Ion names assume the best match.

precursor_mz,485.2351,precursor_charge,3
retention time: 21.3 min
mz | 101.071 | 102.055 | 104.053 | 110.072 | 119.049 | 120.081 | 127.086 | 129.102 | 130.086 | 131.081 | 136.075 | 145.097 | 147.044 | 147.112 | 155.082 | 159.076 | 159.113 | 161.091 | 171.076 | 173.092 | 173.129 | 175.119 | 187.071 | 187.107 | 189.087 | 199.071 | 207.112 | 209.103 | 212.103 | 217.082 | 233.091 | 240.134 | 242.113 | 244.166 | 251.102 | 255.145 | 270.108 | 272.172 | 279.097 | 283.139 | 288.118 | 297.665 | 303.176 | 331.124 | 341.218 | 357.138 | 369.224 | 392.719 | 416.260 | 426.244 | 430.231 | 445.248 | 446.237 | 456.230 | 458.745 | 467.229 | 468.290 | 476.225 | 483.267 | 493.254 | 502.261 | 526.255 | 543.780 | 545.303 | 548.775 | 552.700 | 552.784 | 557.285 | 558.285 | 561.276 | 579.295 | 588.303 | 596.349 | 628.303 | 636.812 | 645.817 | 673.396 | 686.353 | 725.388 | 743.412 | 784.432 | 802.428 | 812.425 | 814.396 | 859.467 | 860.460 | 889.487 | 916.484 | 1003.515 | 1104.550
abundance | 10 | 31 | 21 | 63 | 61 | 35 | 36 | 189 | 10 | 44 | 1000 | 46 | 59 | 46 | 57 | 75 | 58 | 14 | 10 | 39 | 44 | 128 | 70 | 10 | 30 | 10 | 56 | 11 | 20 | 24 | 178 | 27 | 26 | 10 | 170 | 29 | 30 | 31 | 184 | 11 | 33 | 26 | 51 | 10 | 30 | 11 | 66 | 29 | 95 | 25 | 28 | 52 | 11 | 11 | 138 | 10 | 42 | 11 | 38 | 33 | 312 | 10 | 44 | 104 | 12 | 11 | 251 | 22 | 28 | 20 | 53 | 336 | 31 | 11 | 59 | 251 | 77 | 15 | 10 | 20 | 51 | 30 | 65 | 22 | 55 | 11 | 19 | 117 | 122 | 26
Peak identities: y1 (175.119) | y2 (303.176) | y3 (416.260) | y4 (545.303) | y5 (673.396) | y7 (859.467) | y7²⁺ (430.231) | y8 (916.484) | y8²⁺ (458.745) | y9 (1003.515) | y9²⁺ (502.261) | y10²⁺ (552.784) | y11²⁺ (588.303) | y12²⁺ (645.817) | b2 (279.097) | y6-H2O (784.432) | y6-H2O²⁺ (392.719) | y9-H2O²⁺ (493.254) | y10-H2O²⁺ (543.780) | y11-H2O²⁺ (579.295) | y12-H2O²⁺ (636.812) | a2 (251.102) | int(AT-CO) (145.097) | int(AT-H2O) (155.082) | int(TS-CO) (161.091) | int(TS-H2O) (171.076) | int(AT) (173.092) | int(DA) (187.071) | int(TS) (189.087) | int(DAT-H2O) (270.108) | int(DAT) (288.118) | int(SGGE) (331.124) | imm. Q (101.071) | imm. E (102.055) | imm. Y (136.075)
Assignment: YDATSGGEKEIQR 0.99
Modifications: none
Calculated mass: 1452.6845 Da
Precursor mass error: -0.7 ppm
Bond coverage: 11 of 12
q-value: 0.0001
Protein match: 26S proteasome regulatory subunit 4 homolog (TGGT1_267080, A0A125YSZ9)
Residues: 296-308
Likely co-fragmented peptide: SASELNPPR [z=2] - b2 (159.076) | y2 (272.172) | y3 (369.224) | y4 (483.267) | y5 (596.349) | y6 (725.388) | y7 (812.425)

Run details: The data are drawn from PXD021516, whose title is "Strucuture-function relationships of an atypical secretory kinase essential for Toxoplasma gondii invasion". The sample material stems from Toxoplasma gondii GT1. Digestion of the proteins employed trypsin. Recorded on Q Exactive Plus.